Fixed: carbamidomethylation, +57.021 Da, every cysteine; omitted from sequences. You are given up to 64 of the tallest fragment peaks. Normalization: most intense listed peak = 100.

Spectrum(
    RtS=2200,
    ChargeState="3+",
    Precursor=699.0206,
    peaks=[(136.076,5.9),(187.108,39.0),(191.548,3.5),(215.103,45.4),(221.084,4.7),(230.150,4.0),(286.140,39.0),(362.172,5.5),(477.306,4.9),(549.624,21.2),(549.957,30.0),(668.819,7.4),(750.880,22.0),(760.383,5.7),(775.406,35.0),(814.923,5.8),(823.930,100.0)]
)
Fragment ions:
| m/z | ion |
|---|---|
| 136.076 | imm. Y |
| 187.108 | a(2) |
| 215.103 | b(2) |
| 230.150 | y(4)-H2O^2 |
| 286.140 | b(3) |
| 477.306 | y(4) |
| 775.406 | y(15)^2 |
| 814.923 | y(16)-H2O^2 |
| 823.930 | y(16)^2 |
Best candidate: DVAYPPGPPSNAHVTDTTKK (probable, 90%)
PTMs: none
Precursor error: +0.9 ppm
Explained intensity: 74%
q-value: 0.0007
Protein match: Titin (Ttn, A2ASS6)
Species: Mus musculus
Order not fixed by the main ion series: D1-V2, P6-D16, T17-K20

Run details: Sample organism: Mus musculus. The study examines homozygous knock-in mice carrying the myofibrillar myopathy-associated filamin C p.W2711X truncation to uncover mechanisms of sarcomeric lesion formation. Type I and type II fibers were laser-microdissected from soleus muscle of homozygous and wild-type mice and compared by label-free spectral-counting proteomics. Experimental condition: material: soleus muscle fiber sarcoplasm, laser-microdissected; extract: tryptic digest. Enzymatic digestion was performed using trypsin. The mass spectrometer was Q Exactive.